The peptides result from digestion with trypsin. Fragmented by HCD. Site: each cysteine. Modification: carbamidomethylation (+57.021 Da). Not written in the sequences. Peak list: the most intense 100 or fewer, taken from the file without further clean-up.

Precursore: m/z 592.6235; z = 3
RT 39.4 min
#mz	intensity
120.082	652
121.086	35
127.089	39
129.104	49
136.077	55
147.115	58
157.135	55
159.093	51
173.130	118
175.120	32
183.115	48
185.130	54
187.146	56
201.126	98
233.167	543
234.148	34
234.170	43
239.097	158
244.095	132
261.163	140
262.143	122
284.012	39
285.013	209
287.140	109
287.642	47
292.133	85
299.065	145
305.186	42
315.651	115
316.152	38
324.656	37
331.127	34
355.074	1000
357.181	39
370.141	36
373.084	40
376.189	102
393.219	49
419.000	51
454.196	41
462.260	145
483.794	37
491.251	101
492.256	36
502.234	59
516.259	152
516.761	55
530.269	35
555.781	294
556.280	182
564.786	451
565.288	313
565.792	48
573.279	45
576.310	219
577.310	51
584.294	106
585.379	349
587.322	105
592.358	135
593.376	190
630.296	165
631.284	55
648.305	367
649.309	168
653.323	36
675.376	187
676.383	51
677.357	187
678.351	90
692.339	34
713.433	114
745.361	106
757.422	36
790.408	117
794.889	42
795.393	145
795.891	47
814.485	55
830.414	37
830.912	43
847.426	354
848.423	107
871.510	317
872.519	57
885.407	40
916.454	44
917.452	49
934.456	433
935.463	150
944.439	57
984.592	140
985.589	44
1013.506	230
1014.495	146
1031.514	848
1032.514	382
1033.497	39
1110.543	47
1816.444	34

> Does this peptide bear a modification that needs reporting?
None.

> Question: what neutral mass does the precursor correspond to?
1774.849 Da, where the mass equals 3 times (m/z − 1.00728).

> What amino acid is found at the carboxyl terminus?
K, that is, lysine.

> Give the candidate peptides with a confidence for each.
{"FLDQSGPPSGDVNSLDK": "99%"}

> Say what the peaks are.
1031.514  y10
120.082  imm F
233.167  a2
564.786  y11(2+)
934.456  y9
1032.514  y10 isotope
648.305  b6
847.426  y8
565.288  y11(2+) isotope
555.781  y11-H2O(2+)
1013.506  y10-H2O
576.310  y5
675.376  y6
556.280  y11-H2O(2+) isotope
649.309  b6 isotope
630.296  b6-H2O
516.259  y10(2+)
935.463  y9 isotope
462.260  y4
261.163  b2
244.095  int. DQ
262.143  y2
173.130  int. SL-CO
790.408  y7
848.423  y8 isotope
745.361  b7
584.294  y12-H2O(2+)
376.189  b3
201.126  int. SL
147.115  y1
516.761  y10(2+) isotope
631.284  b6-NH3
676.383  y6 isotope
577.310  y5 isotope
917.452  y9-H2O isotope
129.104  y1-H2O
183.115  int. SL-H2O
565.792  y11(2+) 2nd isotope
916.454  y9-H2O
234.170  a2 isotope
454.196  int. PPSGD
357.181  int. LDQ
316.152  int. SLD
121.086  imm F isotope
331.127  int. DQS

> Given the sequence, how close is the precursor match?
The computed m/z is 592.6197; the error is therefore +6.4 ppm.

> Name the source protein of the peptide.
A-kinase anchor protein 13 (AKAP13, Q12802), residues 118 to 134.

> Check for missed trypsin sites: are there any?
It has none.

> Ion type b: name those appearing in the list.
b2, b3, b6 and b7.